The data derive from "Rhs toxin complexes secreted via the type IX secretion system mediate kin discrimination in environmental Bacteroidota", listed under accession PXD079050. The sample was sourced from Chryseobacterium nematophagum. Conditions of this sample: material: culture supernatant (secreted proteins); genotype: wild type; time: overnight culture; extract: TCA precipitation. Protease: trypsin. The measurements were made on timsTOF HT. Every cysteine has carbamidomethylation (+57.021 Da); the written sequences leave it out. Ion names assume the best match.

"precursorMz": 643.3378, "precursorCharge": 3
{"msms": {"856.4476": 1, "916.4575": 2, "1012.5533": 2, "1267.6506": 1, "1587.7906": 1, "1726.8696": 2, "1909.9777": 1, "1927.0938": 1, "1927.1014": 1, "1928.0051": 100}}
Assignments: 916.46 -> y7, 1587.79 -> y13, 856.45 -> b8, 1012.55 -> b9 +R, 1726.87 -> y14-NH3, 1928.01 -> p
Sequence: ALRGETVERPPVWMMR
Reliability: low, 60%
Also possible: -